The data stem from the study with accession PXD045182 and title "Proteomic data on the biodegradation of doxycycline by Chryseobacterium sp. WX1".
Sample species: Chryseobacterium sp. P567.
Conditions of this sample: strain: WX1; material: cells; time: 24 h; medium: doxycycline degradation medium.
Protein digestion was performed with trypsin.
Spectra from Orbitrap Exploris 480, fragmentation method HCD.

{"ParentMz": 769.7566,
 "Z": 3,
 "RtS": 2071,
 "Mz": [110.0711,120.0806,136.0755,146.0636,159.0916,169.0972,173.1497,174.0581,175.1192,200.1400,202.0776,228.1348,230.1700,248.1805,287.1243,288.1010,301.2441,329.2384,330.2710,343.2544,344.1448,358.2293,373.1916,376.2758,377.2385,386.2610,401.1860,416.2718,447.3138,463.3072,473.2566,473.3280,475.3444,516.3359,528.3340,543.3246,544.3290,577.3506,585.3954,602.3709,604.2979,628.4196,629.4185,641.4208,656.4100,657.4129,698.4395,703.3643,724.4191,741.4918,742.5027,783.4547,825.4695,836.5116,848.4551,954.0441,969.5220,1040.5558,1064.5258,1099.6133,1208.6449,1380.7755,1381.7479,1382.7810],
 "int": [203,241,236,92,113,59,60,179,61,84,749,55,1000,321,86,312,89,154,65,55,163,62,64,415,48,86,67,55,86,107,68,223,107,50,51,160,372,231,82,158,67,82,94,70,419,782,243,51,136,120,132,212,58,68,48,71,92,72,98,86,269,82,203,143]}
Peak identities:
376.2758,y(1)
463.3072,y(2)
577.3506,y(3)
724.4191,y(4)
825.4695,y(5)
969.5220,y(7)
1040.5558,y(8)
1208.6449,y(10)
783.4547,y(11)²⁺
954.0441,y(14)²⁺
174.0581,b(1)
288.1010,b(2)
401.1860,b(3)
1099.6133,b(7)
146.0636,a(1)
373.1916,a(3)
585.3954,int. NIK(tmt)
120.0806,immonium F
230.1700,whole tag
ID: (ac)-MNLNNIK(tmt)PAAGSTFNSK(tmt)
Confidence: high
PTMs: acetylation on the N-terminus, a TMT 6/10/11-plex tag on K7 and a TMT 6/10/11-plex tag on K17
Chemical formula: C95[13C]8H169N25[15N]2O30S
Calculated monoisotopic mass: 2306.2458 Da
Error: +0.9 ppm
Precursor neutral mass: 2306.248 Da
Order not shown by the fragments: N4-I6, P8-A9, G11-S12